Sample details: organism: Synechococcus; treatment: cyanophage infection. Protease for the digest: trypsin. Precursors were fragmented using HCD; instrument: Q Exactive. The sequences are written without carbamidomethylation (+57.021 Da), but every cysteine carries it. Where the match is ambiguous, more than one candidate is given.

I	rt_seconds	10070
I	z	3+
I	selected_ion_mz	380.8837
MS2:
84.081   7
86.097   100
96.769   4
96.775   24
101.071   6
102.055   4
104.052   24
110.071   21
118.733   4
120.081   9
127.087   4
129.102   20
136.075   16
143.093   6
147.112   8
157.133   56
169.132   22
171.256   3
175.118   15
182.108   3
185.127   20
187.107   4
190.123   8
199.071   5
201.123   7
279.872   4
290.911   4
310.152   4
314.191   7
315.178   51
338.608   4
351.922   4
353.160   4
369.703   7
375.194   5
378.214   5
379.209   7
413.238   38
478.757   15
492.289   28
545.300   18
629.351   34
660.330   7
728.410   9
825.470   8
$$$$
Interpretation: AIMPVHLFGR
Reliability: 50%
Not ruled out: ALMPVHLFGR (confidence 50%)
These differ only by I and L, which have the same mass.
Assigned peaks for the first candidate: 86.097 -> immonium L/I; 104.052 -> immonium M; 110.071 -> immonium H; 120.081 -> immonium F; 157.133 -> a2; 175.118 -> y1; 185.127 -> b2; 315.178 -> y5^2; 379.209 -> y3; 413.238 -> y7^2; 478.757 -> y8^2; 492.289 -> y4; 629.351 -> y5; 728.410 -> y6; 825.470 -> y7